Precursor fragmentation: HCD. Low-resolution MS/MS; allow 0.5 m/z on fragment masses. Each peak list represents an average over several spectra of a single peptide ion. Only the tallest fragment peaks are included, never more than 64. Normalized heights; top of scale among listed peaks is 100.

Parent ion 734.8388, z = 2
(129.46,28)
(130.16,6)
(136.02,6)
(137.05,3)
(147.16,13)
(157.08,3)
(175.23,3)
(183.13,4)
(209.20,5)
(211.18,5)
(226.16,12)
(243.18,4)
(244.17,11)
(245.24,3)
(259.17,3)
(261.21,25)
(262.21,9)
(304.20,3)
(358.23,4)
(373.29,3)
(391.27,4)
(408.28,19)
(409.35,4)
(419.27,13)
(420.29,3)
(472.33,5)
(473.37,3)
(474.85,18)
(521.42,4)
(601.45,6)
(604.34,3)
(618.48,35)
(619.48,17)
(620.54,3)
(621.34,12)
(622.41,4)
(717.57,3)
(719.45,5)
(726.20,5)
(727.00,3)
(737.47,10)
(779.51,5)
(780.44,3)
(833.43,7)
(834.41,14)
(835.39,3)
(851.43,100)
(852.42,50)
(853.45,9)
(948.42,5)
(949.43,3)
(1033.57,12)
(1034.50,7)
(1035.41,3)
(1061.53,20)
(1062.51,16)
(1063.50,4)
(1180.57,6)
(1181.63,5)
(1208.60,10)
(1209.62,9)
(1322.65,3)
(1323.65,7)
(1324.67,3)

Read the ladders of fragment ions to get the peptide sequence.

Precursor m/z 734.8388 at 2+ works out to 1467.663 Da neutral mass.

The y series goes from the C-terminus, and its starting value is water plus a proton (19.018):
y1 147.16: +128.14 = K/Q
y2 261.21: +114.05 = N
y3 408.28: +147.07 = F
y4 521.42: +113.14 = L/I
y5 618.48: +97.06 = P
Difference between MH+ and the last y ion: 850.19 = a stretch that the mass alone does not identify

b series, read from the N-terminus, beginning at a proton (1.007):
b2 304.20: +303.19 = a gap that could be F + R, or M(+15.99) + R
b3 419.27: +115.07 = D
b5 621.34: +202.07 = a gap that could be A + M, or C + V, or D + S, or T + T
b7 851.43: +230.09 = a gap that could be D + D, or E + T, or M + V
b8 948.42: +96.99 = P
b9 1061.53: +113.11 = L/I
b10 1208.60: +147.07 = F
b11 1322.65: +114.05 = N
From the last b ion up to MH+ less water: 128.01 = K/Q

Together the steps give (303.19 Da)D(202.07 Da)(230.09 Da)PLFN(K/Q), with each open stretch written as its mass. Read L as L or I.

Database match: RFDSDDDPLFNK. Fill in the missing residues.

303.19 = RF (calculated 303.170)
202.07 = SD (calculated 202.059)
230.09 = DD (calculated 230.054)
The whole peptide comes to 1467.663 Da, against 1467.663 measured.

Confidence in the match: very high
What each peak is: 851.43 is b7, 852.42 is b7 isotope, 618.48 is y5, 261.21 is y2, 1061.53 is b9, 408.28 is y3, 474.85 is b8²⁺, 619.48 is y5 isotope, 1062.51 is b9 isotope, 834.41 is b7-NH3, 419.27 is b3, 147.16 is y1, 621.34 is b5, 1033.57 is y9-NH3 or a9, 244.17 is y2-NH3, 1208.60 is b10, 1209.62 is b10 isotope, 833.43 is b7-H2O, 1180.57 is a10, 130.16 is y1-NH3, 601.45 is y5-NH3, 948.42 is b8, 719.45 is b6-NH3, 243.18 is y2-H2O, 409.35 is y3 isotope, 622.41 is b5 isotope, 521.42 is y4, 1322.65 is b11, 835.39 is b7-NH3 isotope, 304.20 is b2, 420.29 is b3 isotope, 604.34 is b5-NH3, 949.43 is b8 isotope